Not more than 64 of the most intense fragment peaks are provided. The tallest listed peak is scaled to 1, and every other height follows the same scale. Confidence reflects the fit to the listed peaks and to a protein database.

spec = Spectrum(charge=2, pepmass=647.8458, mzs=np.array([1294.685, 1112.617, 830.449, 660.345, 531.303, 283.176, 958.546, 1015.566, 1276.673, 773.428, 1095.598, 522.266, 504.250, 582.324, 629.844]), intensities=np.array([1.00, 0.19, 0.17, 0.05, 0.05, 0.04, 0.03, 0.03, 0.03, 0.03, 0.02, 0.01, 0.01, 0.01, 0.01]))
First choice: [-17.0265]-QAPGKGLEWVAR
Reliability: near certain, 99%
Could also be: none close
Modified residues: cyclisation to pyroglutamate on the N-terminus
Formula: C59H91N17O16
Calculated mass: 1293.6830 Da
Cleavages seen: 7 of 11
Observed mass: 1293.677 Da
Order taken from the database: Q1-A2, W9-R12
Peak annotations: 283.176 = internal PGK, 504.250 = b6-H2O, 522.266 = b6, 531.303 = y4, 582.324 = internal PGKGLE, 660.345 = y5, 773.428 = y6, 830.449 = y7, 958.546 = y8, 1015.566 = y9, 1095.598 = y10-NH3, 1112.617 = y10, 1294.685 = prec

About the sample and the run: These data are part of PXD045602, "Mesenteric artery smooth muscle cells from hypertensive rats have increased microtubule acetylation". Species sampled: Rattus norvegicus. The peptides result from digestion with trypsin. The spectra were recorded on timsTOF Pro. Fragment peaks have been charge-reduced to 1+ wherever their charge could be determined.